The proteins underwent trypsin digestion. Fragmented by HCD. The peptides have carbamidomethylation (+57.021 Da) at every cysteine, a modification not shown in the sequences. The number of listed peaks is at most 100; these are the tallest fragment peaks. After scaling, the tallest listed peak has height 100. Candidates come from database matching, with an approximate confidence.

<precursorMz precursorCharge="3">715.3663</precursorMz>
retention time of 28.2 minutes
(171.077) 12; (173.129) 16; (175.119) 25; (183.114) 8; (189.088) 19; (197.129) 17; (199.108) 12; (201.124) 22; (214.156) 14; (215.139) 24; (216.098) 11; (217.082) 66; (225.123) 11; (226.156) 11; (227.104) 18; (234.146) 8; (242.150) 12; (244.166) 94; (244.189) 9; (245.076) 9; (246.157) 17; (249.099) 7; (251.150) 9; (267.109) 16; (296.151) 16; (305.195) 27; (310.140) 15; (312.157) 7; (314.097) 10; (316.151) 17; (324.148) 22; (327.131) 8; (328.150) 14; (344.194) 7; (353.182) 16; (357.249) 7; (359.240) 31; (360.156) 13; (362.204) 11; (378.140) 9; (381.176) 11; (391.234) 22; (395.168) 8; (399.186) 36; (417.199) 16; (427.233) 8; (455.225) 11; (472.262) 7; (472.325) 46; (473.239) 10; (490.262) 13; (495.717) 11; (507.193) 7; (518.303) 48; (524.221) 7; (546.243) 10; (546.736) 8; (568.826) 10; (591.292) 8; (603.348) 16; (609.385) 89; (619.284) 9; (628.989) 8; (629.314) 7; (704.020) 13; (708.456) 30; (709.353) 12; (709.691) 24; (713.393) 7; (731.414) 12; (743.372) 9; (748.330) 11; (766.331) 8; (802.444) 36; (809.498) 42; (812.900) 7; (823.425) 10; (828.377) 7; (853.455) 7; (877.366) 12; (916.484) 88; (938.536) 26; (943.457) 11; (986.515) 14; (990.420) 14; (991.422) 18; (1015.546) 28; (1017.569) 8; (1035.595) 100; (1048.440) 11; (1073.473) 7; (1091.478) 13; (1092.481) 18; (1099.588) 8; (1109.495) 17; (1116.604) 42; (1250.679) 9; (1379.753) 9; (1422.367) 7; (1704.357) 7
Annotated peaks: 175.119 is y1 | 246.157 is y2 | 359.240 is y3 | 472.325 is y4 | 609.385 is y5 | 305.195 is y5^2 | 708.456 is y6 | 809.498 is y7 | 938.536 is y8 | 1035.595 is y9 | 518.303 is y9^2 | 568.826 is y10^2 | 1250.679 is y11 | 1379.753 is y12 | 823.425 is y14^2 | 242.150 is b2 | 1109.495 is b9 | 1017.569 is y9-H2O | 943.457 is y16-NH3^2 | 225.123 is b2-NH3 | 353.182 is b3-NH3 | 619.284 is b5-NH3 | 310.140 is b5-NH3^2 | 748.330 is b6-NH3 | 877.366 is b7-NH3 | 990.420 is b8-H2O | 991.422 is b8-NH3 | 495.717 is b8-H2O^2 | 1091.478 is b9-H2O | 546.243 is b9-H2O^2 | 546.736 is b9-NH3^2 | 828.377 is b14-NH3^2 | 214.156 is a2 | 709.353 is precursor-H2O^3 | 709.691 is precursor-NH3^3 | 173.129 is internal TV-CO | 183.114 is internal TV-H2O | 199.108 is internal TP | 201.124 is internal TV | 216.098 is internal NT | 227.104 is internal PE | 249.099 is internal EH-H2O | 251.150 is internal HL | 267.109 is internal EH | 328.150 is internal TPE | 395.168 is internal QEH | 1092.481 is b9-H2O iso1
Sequence: QIQEHEQ[Deamidated]NTPETVHLIAR
Estimated probability: 0.55
Also possible: QIQ[Deamidated]EHEQNTPETVHLIAR 0.15; QIQEHEQN[Deamidated]TPETVHLIAR 0.10; Q[Deamidated]IQEHEQNTPETVHLIAR 0.05
Too few site-determining ions to place the modification firmly.